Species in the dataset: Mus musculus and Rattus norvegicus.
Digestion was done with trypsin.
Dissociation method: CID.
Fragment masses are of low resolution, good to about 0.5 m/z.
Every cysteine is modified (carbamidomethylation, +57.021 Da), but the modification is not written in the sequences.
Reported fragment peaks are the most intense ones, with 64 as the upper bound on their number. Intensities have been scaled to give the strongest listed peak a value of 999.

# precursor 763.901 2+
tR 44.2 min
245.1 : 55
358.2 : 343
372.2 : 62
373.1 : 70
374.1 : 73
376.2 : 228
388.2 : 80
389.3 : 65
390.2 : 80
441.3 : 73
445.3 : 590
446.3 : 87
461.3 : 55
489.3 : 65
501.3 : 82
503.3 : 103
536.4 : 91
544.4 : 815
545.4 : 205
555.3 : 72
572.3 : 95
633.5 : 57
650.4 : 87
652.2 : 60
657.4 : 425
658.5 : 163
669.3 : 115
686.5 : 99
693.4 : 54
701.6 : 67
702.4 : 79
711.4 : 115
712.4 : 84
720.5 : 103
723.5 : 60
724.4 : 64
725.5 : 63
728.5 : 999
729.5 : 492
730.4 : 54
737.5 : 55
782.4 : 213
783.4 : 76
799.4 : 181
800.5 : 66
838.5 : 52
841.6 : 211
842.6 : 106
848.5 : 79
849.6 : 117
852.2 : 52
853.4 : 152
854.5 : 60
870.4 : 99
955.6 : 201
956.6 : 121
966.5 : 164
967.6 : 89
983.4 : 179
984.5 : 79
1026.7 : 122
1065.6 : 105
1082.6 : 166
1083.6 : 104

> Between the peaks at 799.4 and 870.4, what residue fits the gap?
Subtraction gives 71.0, which matches the residue mass of alanine (A) (71.0).

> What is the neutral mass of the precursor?
Evaluating 2 × (m/z − 1.00728) gives 1525.787 Da.

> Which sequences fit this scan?
AAENDANIAIVGNVR (0.99)

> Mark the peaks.
358.2 = a(4), 388.2 = y(3), 445.3 = y(4), 446.3 = y(4) isotope, 501.3 = b(5), 544.4 = y(5), 545.4 = y(5) isotope, 555.3 = b(6)-NH3, 572.3 = b(6), 657.4 = y(6), 658.5 = y(6) isotope, 669.3 = b(7)-NH3, 728.5 = y(7), 729.5 = y(7) isotope, 782.4 = b(8)-NH3, 783.4 = b(8)-NH3 isotope, 799.4 = b(8), 800.5 = b(8) isotope, 841.6 = y(8), 842.6 = y(8) isotope, 853.4 = b(9)-NH3, 854.5 = b(9)-NH3 isotope, 870.4 = b(9), 955.6 = y(9), 956.6 = y(9) isotope, 966.5 = b(10)-NH3, 967.6 = b(10)-NH3 isotope, 983.4 = b(10), 984.5 = b(10) isotope, 1026.7 = y(10), 1065.6 = b(11)-NH3, 1082.6 = b(11), 1083.6 = b(11) isotope

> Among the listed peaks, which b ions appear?
b5, b6, b8, b9, b10 and b11.

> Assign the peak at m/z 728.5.
What appears at m/z 728.5 is y(7), namely the last 7 residues (AIVGNVR), charge 1+.